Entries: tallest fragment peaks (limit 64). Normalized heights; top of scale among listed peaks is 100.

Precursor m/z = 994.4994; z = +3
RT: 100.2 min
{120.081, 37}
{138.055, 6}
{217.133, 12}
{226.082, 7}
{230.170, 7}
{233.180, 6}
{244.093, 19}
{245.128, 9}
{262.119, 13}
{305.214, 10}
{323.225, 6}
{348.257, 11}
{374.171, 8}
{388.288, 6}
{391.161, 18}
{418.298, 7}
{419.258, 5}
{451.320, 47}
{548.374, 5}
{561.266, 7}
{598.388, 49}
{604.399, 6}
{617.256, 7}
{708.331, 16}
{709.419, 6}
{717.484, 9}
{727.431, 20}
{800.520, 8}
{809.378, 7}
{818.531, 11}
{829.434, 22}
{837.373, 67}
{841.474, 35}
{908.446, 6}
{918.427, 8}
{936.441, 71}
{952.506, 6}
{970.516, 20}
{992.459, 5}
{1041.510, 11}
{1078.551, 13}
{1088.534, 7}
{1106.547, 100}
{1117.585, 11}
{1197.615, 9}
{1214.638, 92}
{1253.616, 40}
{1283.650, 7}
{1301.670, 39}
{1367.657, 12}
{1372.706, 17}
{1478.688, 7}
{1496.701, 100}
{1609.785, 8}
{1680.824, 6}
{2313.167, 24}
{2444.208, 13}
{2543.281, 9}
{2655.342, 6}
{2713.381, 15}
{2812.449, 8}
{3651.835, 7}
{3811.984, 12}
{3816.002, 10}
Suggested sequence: [TMTpro]-NC[Carbamidomethyl]EEVGLFNELASPFENEFK[TMTpro]
Posterior probability: 99%
PTMs: a TMTpro tag on the N-terminus, carbamidomethylation on C2 and a TMTpro tag on K20
Elemental formula: C121[13C]14H203N27[15N]4O42S
Cleavages seen: 17 of 19
Taxon: Rattus norvegicus
Order not shown by the fragments: C2-E3, G6-L7
Interpreted peaks: 120.081 [Imm-F]; 217.133 [int. PF-CO]; 226.082 [int. NE-H2O]; 244.093 [int. NE]; 245.128 [int. PF]; 262.119 [int. FN]; 305.214 [cleaved tag]; 374.171 [int. PFE]; 391.161 [int. FNE]; 419.258 [b1+]; 451.320 [y1+]; 598.388 [y2+]; 617.256 [int. PFENE]; 708.331 [b3+]; 709.419 [y3-H2O+]; 727.431 [y3+]; 809.378 [a4+]; 837.373 [b4+]; 841.474 [y4+]; 908.446 [a5+]; 918.427 [b5-H2O+]; 936.441 [b5+]; 952.506 [y5-H2O+]; 970.516 [y5+]; 1078.551 [a7+]; 1088.534 [b7-H2O+]; 1106.547 [b7+]; 1117.585 [y6+]; 1197.615 [y7-NH3+]; 1214.638 [y7+]; 1253.616 [b8+]; 1283.650 [y8-H2O+]; 1301.670 [y8+]; 1367.657 [b9+]; 1372.706 [y9+]; 1478.688 [b10-H2O+]; 1496.701 [b10+]; 1609.785 [b11+]; 1680.824 [b12+]

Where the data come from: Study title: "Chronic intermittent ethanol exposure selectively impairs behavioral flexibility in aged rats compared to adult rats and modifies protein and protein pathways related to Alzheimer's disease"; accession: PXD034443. The specimen is from Rattus norvegicus. The sample: material: hippocampus; time: aged (70 weeks old at start); tmt mix: ethanol gavage and water gavage rats; fraction: 21. Protease for the digest: trypsin. Spectra were acquired on Q Exactive HF.